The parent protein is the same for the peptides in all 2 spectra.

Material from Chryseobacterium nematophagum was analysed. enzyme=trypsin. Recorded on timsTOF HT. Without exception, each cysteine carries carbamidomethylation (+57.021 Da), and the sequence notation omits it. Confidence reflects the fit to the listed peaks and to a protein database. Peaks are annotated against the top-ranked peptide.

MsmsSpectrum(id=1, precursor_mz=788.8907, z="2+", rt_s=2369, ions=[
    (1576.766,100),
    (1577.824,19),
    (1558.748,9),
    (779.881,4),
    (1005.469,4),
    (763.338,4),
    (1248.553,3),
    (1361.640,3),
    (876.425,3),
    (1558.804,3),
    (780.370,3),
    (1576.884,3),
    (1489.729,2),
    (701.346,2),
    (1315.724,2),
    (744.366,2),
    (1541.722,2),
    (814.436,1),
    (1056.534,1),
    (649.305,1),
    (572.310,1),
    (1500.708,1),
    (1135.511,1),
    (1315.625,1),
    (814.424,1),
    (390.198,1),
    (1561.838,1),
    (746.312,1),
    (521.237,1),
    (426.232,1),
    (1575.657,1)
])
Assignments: 390.198 [y3]; 521.237 [y4]; 649.305 [y5]; 763.338 [y6]; 876.425 [y7]; 1005.469 [y8]; 1248.553 [y10]; 1361.640 [y11]; 1489.729 [y12]; 572.310 [b5]; 701.346 [b6]; 814.436 [b7]; 1056.534 [b9]; 1315.625 [b11]; 746.312 [y6-NH3]; 426.232 [b4-NH3]; 779.881 [precursor-H2O 2+]; 780.370 [precursor-NH3 2+]; 1576.766 [precursor]
Top hit: SKLNEEINQMQDK
Confidence: very high, 99%

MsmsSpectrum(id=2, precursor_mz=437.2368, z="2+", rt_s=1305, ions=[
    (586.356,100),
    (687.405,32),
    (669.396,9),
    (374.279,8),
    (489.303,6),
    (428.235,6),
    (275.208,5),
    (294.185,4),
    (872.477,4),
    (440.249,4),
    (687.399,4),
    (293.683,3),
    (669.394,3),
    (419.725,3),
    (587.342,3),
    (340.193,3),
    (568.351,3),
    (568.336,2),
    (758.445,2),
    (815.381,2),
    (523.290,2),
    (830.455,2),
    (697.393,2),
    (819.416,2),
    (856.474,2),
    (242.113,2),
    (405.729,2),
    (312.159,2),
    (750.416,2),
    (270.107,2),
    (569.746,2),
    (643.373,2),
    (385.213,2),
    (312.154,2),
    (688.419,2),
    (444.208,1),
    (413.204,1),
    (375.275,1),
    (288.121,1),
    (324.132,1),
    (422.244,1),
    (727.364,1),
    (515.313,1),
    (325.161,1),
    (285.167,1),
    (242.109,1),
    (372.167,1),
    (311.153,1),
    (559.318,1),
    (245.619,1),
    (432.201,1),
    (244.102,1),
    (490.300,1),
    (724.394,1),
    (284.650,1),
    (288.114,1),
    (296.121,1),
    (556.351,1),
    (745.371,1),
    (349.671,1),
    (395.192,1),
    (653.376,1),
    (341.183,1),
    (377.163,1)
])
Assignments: 275.208 [y2]; 374.279 [y3]; 489.303 [y4]; 586.356 [y5]; 293.683 [y5 2+]; 687.405 [y6]; 758.445 [y7]; 288.121 [b3]; 727.364 [b7]; 568.351 [y5-H2O]; 285.167 [y5-NH3 2+]; 669.394 [y6-H2O]; 270.107 [b3-H2O]; 428.235 [precursor-H2O 2+]; 312.154 [PDV internal]; 413.204 [TPDV internal]; 440.249 [PDVK internal]
Top hit: DATPDVKK
Confidence: very high, 99%

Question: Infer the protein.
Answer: OmpH family outer membrane protein (D1631_04805, A0A3M7LE65).

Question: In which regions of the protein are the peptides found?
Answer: SKLNEEINQMQDK (92-104), DATPDVKK (155-162).

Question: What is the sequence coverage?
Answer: Of the 166 residues in the protein, the peptides cover 21, or 13%.